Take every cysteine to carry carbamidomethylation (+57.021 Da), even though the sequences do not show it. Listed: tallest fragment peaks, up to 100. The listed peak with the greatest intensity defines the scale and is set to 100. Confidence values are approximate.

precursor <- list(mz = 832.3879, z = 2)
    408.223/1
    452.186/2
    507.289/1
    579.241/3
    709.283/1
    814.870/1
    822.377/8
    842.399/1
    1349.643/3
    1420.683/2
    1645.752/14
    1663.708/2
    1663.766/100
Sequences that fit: {"ENAHQELGYDVFNK": "99%"}
Mods: none
Molecular formula: C73H106N20O25
Precursor mass error: -1.5 ppm
Share of listed intensity explained: 88%
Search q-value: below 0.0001
Protein: Translation initiation factor IF-3 (infC, B2UMJ5)
Protein positions: 140-153
Protein's organism: Akkermansia muciniphila
Precursor neutral mass: 1662.761 Da
Residues the ladder does not order: E1-N2, Q5-E6, G8-D10, F12-K14
Interpreted peaks: y3 at 408.223, b4 at 452.186, y4 at 507.289, b10++ at 579.241, b6 at 709.283, b7 at 822.377, y7 at 842.399, y11 at 1349.643, y12 at 1420.683, parent at 1663.766

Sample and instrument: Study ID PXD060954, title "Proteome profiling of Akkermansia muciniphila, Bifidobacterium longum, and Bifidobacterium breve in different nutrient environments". Sample species: Akkermansia muciniphila ATCC BAA-835. The sample: strain: ATCC BAA-835; treatment: monoculture; medium: BHI base medium; material: cell pellet; time: 24 h. Digested with trypsin. Spectrometer: timsTOF Pro.